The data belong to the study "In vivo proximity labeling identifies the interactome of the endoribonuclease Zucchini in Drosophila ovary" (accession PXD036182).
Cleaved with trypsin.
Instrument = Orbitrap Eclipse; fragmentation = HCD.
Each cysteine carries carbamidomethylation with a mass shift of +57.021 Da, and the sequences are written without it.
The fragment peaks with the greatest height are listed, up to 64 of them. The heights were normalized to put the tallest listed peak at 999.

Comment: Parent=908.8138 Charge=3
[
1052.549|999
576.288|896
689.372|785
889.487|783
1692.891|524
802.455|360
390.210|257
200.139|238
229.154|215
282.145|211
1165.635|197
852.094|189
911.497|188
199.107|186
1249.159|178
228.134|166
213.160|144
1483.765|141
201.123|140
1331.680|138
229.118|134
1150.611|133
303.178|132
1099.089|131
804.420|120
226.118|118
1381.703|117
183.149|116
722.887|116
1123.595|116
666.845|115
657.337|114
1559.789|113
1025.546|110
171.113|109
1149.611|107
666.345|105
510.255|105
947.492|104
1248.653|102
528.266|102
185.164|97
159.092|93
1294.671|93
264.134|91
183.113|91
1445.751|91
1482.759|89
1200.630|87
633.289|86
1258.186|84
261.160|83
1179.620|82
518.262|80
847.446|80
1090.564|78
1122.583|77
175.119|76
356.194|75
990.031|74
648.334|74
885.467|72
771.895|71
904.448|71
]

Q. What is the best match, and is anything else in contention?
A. IDPTTFASAKPLTSEIYSLIWSGAR - 99%

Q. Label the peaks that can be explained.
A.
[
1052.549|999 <y9>
576.288|896 <y5>
689.372|785 <y6>
889.487|783 <y8>
1692.891|524 <y15>
802.455|360 <y7>
390.210|257 <y4>
200.139|238 <int AK>
229.154|215 <unassigned>
282.145|211 <unassigned>
1165.635|197 <y10>
852.094|189 <unassigned>
911.497|188 <unassigned>
199.107|186 <int PT>
1249.159|178 <y23++ M+1>
228.134|166 <unassigned>
213.160|144 <unassigned>
1483.765|141 <y13 M+1>
201.123|140 <a2>
1331.680|138 <unassigned>
229.118|134 <b2>
1150.611|133 <unassigned>
303.178|132 <y3>
1099.089|131 <y20++>
804.420|120 <unassigned>
226.118|118 <unassigned>
1381.703|117 <y12>
183.149|116 <unassigned>
722.887|116 <unassigned>
1123.595|116 <unassigned>
666.845|115 <unassigned>
657.337|114 <unassigned>
1559.789|113 <b15>
1025.546|110 <y19++>
171.113|109 <int PT-CO>
1149.611|107 <y21++>
666.345|105 <unassigned>
510.255|105 <b5-H2O>
947.492|104 <unassigned>
1248.653|102 <y23++>
528.266|102 <b5>
185.164|97 <unassigned>
159.092|93 <W immonium>
1294.671|93 <y11>
264.134|91 <unassigned>
183.113|91 <unassigned>
1445.751|91 <unassigned>
1482.759|89 <y13>
1200.630|87 <unassigned>
633.289|86 <unassigned>
1258.186|84 <unassigned>
261.160|83 <unassigned>
1179.620|82 <unassigned>
518.262|80 <y9-NH3++>
847.446|80 <unassigned>
1090.564|78 <y20-NH3++>
1122.583|77 <unassigned>
175.119|76 <y1>
356.194|75 <unassigned>
990.031|74 <y18++>
648.334|74 <unassigned>
885.467|72 <unassigned>
771.895|71 <b15-NH3++>
904.448|71 <b9>
]

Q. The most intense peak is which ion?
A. The ion observed at m/z 1052.549 is y9. It represents the last 9 residues (YSLIWSGAR), charge 1+.

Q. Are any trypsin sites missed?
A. No site was missed.

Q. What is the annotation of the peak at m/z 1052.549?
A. The m/z 1052.549 peak is y9, meaning the last 9 residues (YSLIWSGAR), charge 1+.

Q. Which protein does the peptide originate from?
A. Uncharacterized protein, isoform C (Dmel\CG30122, E1JGL8), residues 313 to 337 (other genes whose proteins hold it: 3).